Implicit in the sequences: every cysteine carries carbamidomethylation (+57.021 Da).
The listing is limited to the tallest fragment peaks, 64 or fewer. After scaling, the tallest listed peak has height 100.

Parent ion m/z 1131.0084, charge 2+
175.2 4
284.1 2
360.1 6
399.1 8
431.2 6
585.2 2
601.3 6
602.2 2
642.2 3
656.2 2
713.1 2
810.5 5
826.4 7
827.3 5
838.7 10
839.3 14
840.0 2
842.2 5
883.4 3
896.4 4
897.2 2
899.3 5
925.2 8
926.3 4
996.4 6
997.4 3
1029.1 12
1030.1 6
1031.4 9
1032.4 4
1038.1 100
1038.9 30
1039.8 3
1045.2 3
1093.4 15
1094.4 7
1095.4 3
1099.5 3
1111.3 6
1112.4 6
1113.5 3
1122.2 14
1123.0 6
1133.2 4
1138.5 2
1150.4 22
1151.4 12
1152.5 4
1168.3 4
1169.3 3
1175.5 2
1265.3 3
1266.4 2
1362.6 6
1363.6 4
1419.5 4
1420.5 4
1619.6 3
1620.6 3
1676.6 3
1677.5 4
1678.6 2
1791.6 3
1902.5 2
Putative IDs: unassigned

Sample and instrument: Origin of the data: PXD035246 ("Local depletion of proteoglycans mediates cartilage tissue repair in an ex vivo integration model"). Species sampled: Sus scrofa domesticus. Porcine articular cartilage explants were injured (cut) or left uninjured and cultured to study how damaged cartilage surfaces integrate. Newly synthesized proteins were labelled by pulsed SILAC (heavy arginine and lysine for 7 days after a light pre-culture) and the integration tissue was analysed by proteomics. The proteins underwent trypsin digestion. Spectra were acquired by HCD fragmentation; the instrument was Orbitrap Fusion Lumos. Low-resolution MS/MS; allow 0.5 m/z on fragment masses.